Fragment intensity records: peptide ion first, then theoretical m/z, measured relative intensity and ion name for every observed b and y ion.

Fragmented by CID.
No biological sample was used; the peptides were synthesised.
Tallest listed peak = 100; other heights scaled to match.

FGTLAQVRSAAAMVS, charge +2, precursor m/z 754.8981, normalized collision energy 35
m/z:306.145, I:1, ion:b3
m/z:336.159, I:3, ion:y3
m/z:407.196, I:2, ion:y4
m/z:419.229, I:1, ion:b4
m/z:437.251, I:2, ion:b8++
m/z:446.239, I:1, ion:y9++
m/z:478.233, I:2, ion:y5
m/z:490.266, I:3, ion:b5
m/z:510.269, I:1, ion:y10++
m/z:516.285, I:2, ion:b10++
m/z:549.270, I:1, ion:y6
m/z:551.804, I:5, ion:b11++
m/z:587.322, I:43, ion:b12++
m/z:602.329, I:2, ion:y12++
m/z:618.325, I:3, ion:b6
m/z:652.843, I:80, ion:b13++
m/z:652.853, I:80, ion:y13++
m/z:681.364, I:1, ion:y14++
m/z:702.377, I:100, ion:b14++
m/z:717.393, I:9, ion:b7
m/z:792.403, I:7, ion:y8
m/z:873.494, I:8, ion:b8
m/z:891.472, I:4, ion:y9
m/z:960.526, I:2, ion:b9
m/z:1019.530, I:4, ion:y10
m/z:1031.563, I:8, ion:b10
m/z:1090.567, I:3, ion:y11
m/z:1102.600, I:11, ion:b11
m/z:1173.637, I:16, ion:b12
m/z:1203.651, I:1, ion:y12
m/z:1304.678, I:6, ion:b13
m/z:1304.699, I:6, ion:y13

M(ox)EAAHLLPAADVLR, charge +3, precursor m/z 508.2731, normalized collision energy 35
m/z:175.119, I:1, ion:y1
m/z:251.653, I:1, ion:y4++
m/z:277.085, I:1, ion:b2
m/z:278.613, I:2, ion:b5++
m/z:287.171, I:1, ion:y5++
m/z:288.203, I:2, ion:y2
m/z:335.155, I:21, ion:b6++
m/z:348.122, I:1, ion:b3
m/z:371.216, I:100, ion:y7++
m/z:387.271, I:4, ion:y3
m/z:391.697, I:39, ion:b7++
m/z:419.159, I:1, ion:b4
m/z:427.758, I:6, ion:y8++
m/z:440.223, I:6, ion:b8++
m/z:475.742, I:6, ion:b9++
m/z:484.300, I:1, ion:y9++
m/z:502.298, I:8, ion:y4
m/z:511.260, I:1, ion:b10++
m/z:552.830, I:1, ion:y10++
m/z:556.218, I:6, ion:b5
m/z:568.774, I:3, ion:b11++
m/z:573.336, I:13, ion:y5
m/z:588.348, I:3, ion:y11++
m/z:618.308, I:1, ion:b12++
m/z:623.867, I:10, ion:y12++
m/z:644.373, I:8, ion:y6
m/z:669.302, I:17, ion:b6
m/z:688.388, I:2, ion:y13++
m/z:741.425, I:77, ion:y7
m/z:782.387, I:45, ion:b7
m/z:854.509, I:1, ion:y8
m/z:879.439, I:1, ion:b8
m/z:950.476, I:1, ion:b9
m/z:967.594, I:1, ion:y9
m/z:1021.514, I:1, ion:b10
m/z:1136.541, I:1, ion:b11

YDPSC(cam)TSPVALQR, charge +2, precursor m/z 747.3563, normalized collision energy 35
m/z:279.098, I:1, ion:b2
m/z:303.178, I:2, ion:y2
m/z:342.214, I:1, ion:y6++
m/z:376.150, I:1, ion:b3
m/z:416.262, I:2, ion:y3
m/z:436.253, I:1, ion:y8++
m/z:463.182, I:1, ion:b4
m/z:487.299, I:4, ion:y4
m/z:516.269, I:1, ion:y9++
m/z:559.785, I:1, ion:y10++
m/z:586.367, I:1, ion:y5
m/z:608.311, I:100, ion:y11++
m/z:623.213, I:3, ion:b5
m/z:665.825, I:2, ion:y12++
m/z:683.420, I:11, ion:y6
m/z:724.261, I:4, ion:b6
m/z:770.452, I:7, ion:y7
m/z:811.293, I:5, ion:b7
m/z:871.500, I:7, ion:y8
m/z:908.345, I:1, ion:b8
m/z:1007.414, I:3, ion:b9
m/z:1031.530, I:3, ion:y9
m/z:1078.451, I:2, ion:b10
m/z:1118.562, I:1, ion:y10
m/z:1191.535, I:2, ion:b11
m/z:1215.615, I:2, ion:y11
m/z:1319.594, I:1, ion:b12
m/z:1330.642, I:1, ion:y12

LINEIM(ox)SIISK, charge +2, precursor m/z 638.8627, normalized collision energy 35
m/z:227.175, I:13, ion:b2
m/z:234.145, I:12, ion:y2
m/z:341.218, I:6, ion:b3
m/z:347.229, I:18, ion:y3
m/z:404.236, I:1, ion:y7++
m/z:460.313, I:6, ion:y4
m/z:470.261, I:12, ion:b4
m/z:525.779, I:46, ion:y9++
m/z:547.345, I:18, ion:y5
m/z:582.321, I:8, ion:y10++
m/z:583.345, I:11, ion:b5
m/z:694.380, I:32, ion:y6
m/z:730.380, I:10, ion:b6
m/z:807.464, I:28, ion:y7
m/z:817.412, I:5, ion:b7
m/z:930.496, I:12, ion:b8
m/z:936.507, I:14, ion:y8
m/z:1043.581, I:19, ion:b9
m/z:1050.550, I:100, ion:y9
m/z:1130.613, I:4, ion:b10
m/z:1163.634, I:1, ion:y10

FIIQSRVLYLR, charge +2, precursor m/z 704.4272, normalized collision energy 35
m/z:261.160, I:37, ion:b2
m/z:288.203, I:15, ion:y2
m/z:332.213, I:6, ion:y5++
m/z:373.221, I:6, ion:b6++
m/z:374.244, I:14, ion:b3
m/z:410.264, I:6, ion:y6++
m/z:451.266, I:30, ion:y3
m/z:479.298, I:6, ion:b8++
m/z:502.302, I:14, ion:b4
m/z:517.809, I:10, ion:y8++
m/z:564.350, I:26, ion:y4
m/z:574.351, I:36, ion:y9++
m/z:589.334, I:16, ion:b5
m/z:617.371, I:15, ion:b10++
m/z:663.419, I:67, ion:y5
m/z:745.436, I:25, ion:b6
m/z:819.520, I:8, ion:y6
m/z:844.504, I:24, ion:b7
m/z:906.552, I:9, ion:y7
m/z:957.588, I:61, ion:b8
m/z:1034.611, I:8, ion:y8
m/z:1120.651, I:44, ion:b9
m/z:1147.695, I:7, ion:y9
m/z:1233.735, I:100, ion:b10
m/z:1260.779, I:7, ion:y10

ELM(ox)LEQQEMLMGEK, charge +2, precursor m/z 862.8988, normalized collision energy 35
m/z:243.134, I:3, ion:b2
m/z:276.155, I:4, ion:y2
m/z:333.177, I:63, ion:y3
m/z:390.169, I:12, ion:b3
m/z:419.196, I:2, ion:y7++
m/z:464.217, I:63, ion:y4
m/z:483.225, I:1, ion:y8++
m/z:503.253, I:5, ion:b4
m/z:547.254, I:1, ion:y9++
m/z:577.301, I:54, ion:y5
m/z:611.776, I:3, ion:y10++
m/z:632.296, I:15, ion:b5
m/z:668.318, I:5, ion:y11++
m/z:708.342, I:34, ion:y6
m/z:741.836, I:100, ion:y12++
m/z:760.355, I:9, ion:b6
m/z:798.378, I:5, ion:y13++
m/z:837.384, I:42, ion:y7
m/z:888.413, I:10, ion:b7
m/z:965.443, I:46, ion:y8
m/z:1017.456, I:12, ion:b8
m/z:1093.502, I:98, ion:y9
m/z:1148.496, I:22, ion:b9
m/z:1222.544, I:50, ion:y10
m/z:1261.580, I:34, ion:b10
m/z:1335.628, I:35, ion:y11
m/z:1392.621, I:49, ion:b11
m/z:1449.642, I:5, ion:b12
m/z:1482.664, I:5, ion:y12
m/z:1578.685, I:17, ion:b13
m/z:1595.748, I:1, ion:y13

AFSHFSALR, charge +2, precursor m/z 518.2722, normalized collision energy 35
m/z:175.119, I:8, ion:y1
m/z:219.113, I:6, ion:b2
m/z:222.106, I:1, ion:b4++
m/z:223.640, I:1, ion:y4++
m/z:288.203, I:14, ion:y2
m/z:297.174, I:1, ion:y5++
m/z:306.145, I:3, ion:b3
m/z:339.156, I:3, ion:b6++
m/z:359.240, I:7, ion:y3
m/z:365.703, I:58, ion:y6++
m/z:409.219, I:100, ion:y7++
m/z:431.216, I:1, ion:b8++
m/z:443.204, I:18, ion:b4
m/z:446.272, I:47, ion:y4
m/z:482.754, I:24, ion:y8++
m/z:590.272, I:17, ion:b5
m/z:593.341, I:81, ion:y5
m/z:677.304, I:5, ion:b6
m/z:730.399, I:23, ion:y6
m/z:748.341, I:3, ion:b7
m/z:817.432, I:39, ion:y7
m/z:861.425, I:12, ion:b8
m/z:964.500, I:1, ion:y8

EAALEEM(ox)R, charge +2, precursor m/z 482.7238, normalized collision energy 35
m/z:175.119, I:4, ion:y1
m/z:201.087, I:5, ion:b2
m/z:272.124, I:5, ion:b3
m/z:290.623, I:1, ion:y4++
m/z:322.154, I:11, ion:y2
m/z:347.165, I:17, ion:y5++
m/z:382.684, I:32, ion:y6++
m/z:385.208, I:4, ion:b4
m/z:418.203, I:1, ion:y7++
m/z:451.197, I:56, ion:y3
m/z:514.251, I:2, ion:b5
m/z:580.240, I:100, ion:y4
m/z:643.293, I:1, ion:b6
m/z:693.324, I:16, ion:y5
m/z:764.361, I:15, ion:y6
m/z:790.329, I:1, ion:b7
m/z:835.398, I:1, ion:y7

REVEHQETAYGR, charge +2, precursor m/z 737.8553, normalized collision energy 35
m/z:232.140, I:2, ion:y2
m/z:286.151, I:5, ion:b2
m/z:385.219, I:5, ion:b3
m/z:390.193, I:4, ion:b6++
m/z:395.204, I:6, ion:y3
m/z:412.698, I:1, ion:y7++
m/z:454.715, I:8, ion:b7++
m/z:466.241, I:9, ion:y4
m/z:481.228, I:3, ion:y8++
m/z:505.239, I:11, ion:b8++
m/z:514.262, I:64, ion:b4
m/z:540.757, I:17, ion:b9++
m/z:545.749, I:1, ion:y9++
m/z:567.289, I:60, ion:y5
m/z:595.283, I:4, ion:y10++
m/z:622.289, I:7, ion:b10++
m/z:651.321, I:44, ion:b5
m/z:659.805, I:13, ion:y11++
m/z:696.331, I:13, ion:y6
m/z:779.379, I:14, ion:b6
m/z:824.390, I:16, ion:y7
m/z:908.422, I:59, ion:b7
m/z:961.449, I:100, ion:y8
m/z:1009.470, I:8, ion:b8
m/z:1080.507, I:18, ion:b9
m/z:1090.491, I:11, ion:y9
m/z:1189.560, I:27, ion:y10
m/z:1243.570, I:8, ion:b10
m/z:1300.592, I:26, ion:b11
m/z:1318.602, I:32, ion:y11

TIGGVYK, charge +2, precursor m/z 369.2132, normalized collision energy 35
m/z:147.113, I:1, ion:y1
m/z:215.139, I:30, ion:b2
m/z:262.147, I:1, ion:y5++
m/z:272.160, I:1, ion:b3
m/z:310.176, I:1, ion:y2
m/z:318.689, I:1, ion:y6++
m/z:329.182, I:1, ion:b4
m/z:409.245, I:1, ion:y3
m/z:428.250, I:1, ion:b5
m/z:466.266, I:1, ion:y4
m/z:523.287, I:100, ion:y5
m/z:591.314, I:1, ion:b6
m/z:636.372, I:1, ion:y6

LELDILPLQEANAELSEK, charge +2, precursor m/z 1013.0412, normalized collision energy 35
m/z:356.218, I:3, ion:b3
m/z:363.187, I:3, ion:y3
m/z:471.245, I:8, ion:b4
m/z:476.271, I:3, ion:y4
m/z:495.741, I:1, ion:y9++
m/z:584.329, I:22, ion:b5
m/z:605.314, I:3, ion:y5
m/z:616.312, I:1, ion:y11++
m/z:664.838, I:2, ion:y12++
m/z:676.351, I:3, ion:y6
m/z:697.413, I:29, ion:b6
m/z:721.380, I:5, ion:y13++
m/z:777.922, I:1, ion:y14++
m/z:790.394, I:5, ion:y7
m/z:794.466, I:2, ion:b7
m/z:835.436, I:2, ion:y15++
m/z:861.431, I:6, ion:y8
m/z:891.978, I:5, ion:y16++
m/z:907.550, I:4, ion:b8
m/z:956.499, I:3, ion:y17++
m/z:990.474, I:10, ion:y9
m/z:1035.609, I:2, ion:b9
m/z:1118.532, I:8, ion:y10
m/z:1164.651, I:3, ion:b10
m/z:1231.616, I:2, ion:y11
m/z:1235.688, I:2, ion:b11
m/z:1328.669, I:100, ion:y12
m/z:1349.731, I:2, ion:b12
m/z:1420.768, I:2, ion:b13
m/z:1441.753, I:20, ion:y13
m/z:1549.811, I:2, ion:b14
m/z:1554.837, I:3, ion:y14
m/z:1662.895, I:2, ion:b15
m/z:1669.864, I:1, ion:y15
m/z:1749.927, I:1, ion:b16
m/z:1782.948, I:1, ion:y16
m/z:1878.969, I:1, ion:b17